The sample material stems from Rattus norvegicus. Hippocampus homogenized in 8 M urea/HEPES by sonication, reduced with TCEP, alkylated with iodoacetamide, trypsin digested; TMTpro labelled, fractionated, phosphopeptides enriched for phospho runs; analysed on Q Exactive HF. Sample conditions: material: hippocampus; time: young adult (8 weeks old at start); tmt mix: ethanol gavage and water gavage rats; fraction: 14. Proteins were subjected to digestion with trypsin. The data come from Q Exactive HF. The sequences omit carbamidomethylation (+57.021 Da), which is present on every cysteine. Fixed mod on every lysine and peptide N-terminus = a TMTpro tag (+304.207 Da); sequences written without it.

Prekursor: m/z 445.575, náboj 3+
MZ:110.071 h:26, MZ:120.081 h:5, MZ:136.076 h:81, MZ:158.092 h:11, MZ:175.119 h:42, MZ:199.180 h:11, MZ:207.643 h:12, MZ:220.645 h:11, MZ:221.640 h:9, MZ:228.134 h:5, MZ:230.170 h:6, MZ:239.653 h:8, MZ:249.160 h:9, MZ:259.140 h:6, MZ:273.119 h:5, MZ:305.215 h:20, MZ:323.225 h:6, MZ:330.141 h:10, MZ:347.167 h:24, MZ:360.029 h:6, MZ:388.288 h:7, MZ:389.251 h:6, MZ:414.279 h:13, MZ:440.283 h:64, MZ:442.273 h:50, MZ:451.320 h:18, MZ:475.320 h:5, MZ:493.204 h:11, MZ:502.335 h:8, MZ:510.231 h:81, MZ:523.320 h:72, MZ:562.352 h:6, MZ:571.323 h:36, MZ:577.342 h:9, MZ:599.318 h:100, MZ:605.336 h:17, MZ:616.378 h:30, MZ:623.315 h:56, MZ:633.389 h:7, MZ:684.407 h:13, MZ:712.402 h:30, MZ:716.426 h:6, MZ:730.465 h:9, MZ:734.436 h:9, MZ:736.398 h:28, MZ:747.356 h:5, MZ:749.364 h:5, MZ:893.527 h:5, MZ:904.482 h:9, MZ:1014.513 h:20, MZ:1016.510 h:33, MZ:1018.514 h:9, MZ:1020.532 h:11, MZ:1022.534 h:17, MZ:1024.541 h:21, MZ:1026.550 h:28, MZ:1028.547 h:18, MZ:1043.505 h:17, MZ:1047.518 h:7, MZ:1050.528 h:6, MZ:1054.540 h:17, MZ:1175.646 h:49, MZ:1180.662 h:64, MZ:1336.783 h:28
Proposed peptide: YMLLYGDR
Confidence in the match: 99%
Mods: only the fixed ones; Elemental formula: C55[13C]7H96N12[15N]2O16S; Calculated mass: 1333.7025 Da; Explained intensity: 45%; Bond coverage: 5 of 7; Species: Rattus norvegicus; Order taken from the database: Y1-M2, G6-D7
Marked peaks:
175.119  y1
347.167  y3
510.231  y4
623.315  y5
736.398  y6
599.318  b2
712.402  b3
158.092  y1-NH3
273.119  y2-NH3
330.141  y3-NH3
493.204  y4-NH3
440.283  a1
571.323  a2
684.407  a3
136.076  immonium Y
305.215  intact tag